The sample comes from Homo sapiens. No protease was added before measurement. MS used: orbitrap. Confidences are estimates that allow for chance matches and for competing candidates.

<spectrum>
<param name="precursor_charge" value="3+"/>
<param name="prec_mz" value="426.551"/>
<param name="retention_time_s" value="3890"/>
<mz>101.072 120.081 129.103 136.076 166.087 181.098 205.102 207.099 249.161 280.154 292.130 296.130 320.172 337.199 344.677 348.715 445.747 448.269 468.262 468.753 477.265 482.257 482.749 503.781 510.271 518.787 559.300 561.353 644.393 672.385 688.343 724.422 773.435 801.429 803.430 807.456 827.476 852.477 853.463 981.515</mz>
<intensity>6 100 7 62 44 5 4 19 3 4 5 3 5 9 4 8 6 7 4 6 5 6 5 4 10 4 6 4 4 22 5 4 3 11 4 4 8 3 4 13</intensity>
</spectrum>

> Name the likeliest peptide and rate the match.
RYKLYQEMF (99%)

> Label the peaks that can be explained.
F immonium	120.081
Y immonium	136.076
y_1	166.087
b_7	981.515
b_3	448.269
Q immonium	101.072
b_7-H2O 2+	482.257
b_2	320.172
YQ internal	292.130
b_7-NH3 2+	482.749
b_4	561.353
b_5	724.422
b_6	852.477

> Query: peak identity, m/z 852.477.
What appears at m/z 852.477 is b_6, namely the first 6 residues (RYKLYQ), charge 1+.